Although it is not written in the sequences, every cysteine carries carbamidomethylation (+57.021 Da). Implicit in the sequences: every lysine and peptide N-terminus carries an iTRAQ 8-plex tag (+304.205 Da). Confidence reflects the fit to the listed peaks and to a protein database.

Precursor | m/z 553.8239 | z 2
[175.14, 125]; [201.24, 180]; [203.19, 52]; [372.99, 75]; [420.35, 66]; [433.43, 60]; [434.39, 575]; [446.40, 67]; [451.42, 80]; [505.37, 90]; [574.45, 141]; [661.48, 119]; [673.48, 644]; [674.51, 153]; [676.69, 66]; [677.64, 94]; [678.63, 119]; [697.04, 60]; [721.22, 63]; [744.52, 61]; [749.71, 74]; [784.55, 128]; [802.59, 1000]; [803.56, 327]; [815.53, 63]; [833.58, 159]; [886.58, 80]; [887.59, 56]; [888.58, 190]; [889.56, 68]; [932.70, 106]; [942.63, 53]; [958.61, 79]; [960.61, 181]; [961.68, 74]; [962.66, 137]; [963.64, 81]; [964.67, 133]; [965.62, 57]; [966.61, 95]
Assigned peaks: 175.14 = y1 +R; 446.40 = y4 +TAV; 574.45 = y5 +Q; 673.48 = y6 +V; 434.39 = b1 +E; 661.48 = b3 +VQ; 833.58 = b5 +TA; 932.70 = b6 +V; 744.52 = b4-H2O; 815.53 = b5-H2O; 505.37 = a2; 674.51 = y6 isotope
Peptide candidates:
1) EVQTAVR, probability 99%
Modified residues: only the fixed ones
Formula: C40[13C]7H83N14[15N]O15
Monoisotopic mass: 1105.6398 Da
Cleavages seen: 5 of 6
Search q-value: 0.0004
Residues whose order the peaks leave open: T4-A5

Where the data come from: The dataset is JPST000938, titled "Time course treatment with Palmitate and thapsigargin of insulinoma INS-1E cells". Source organism: Rattus rattus. The proteins were cleaved with trypsin. MS instrument: LTQ Orbitrap Velos | fragmentation: CID. Fragment tolerance: 0.5 m/z.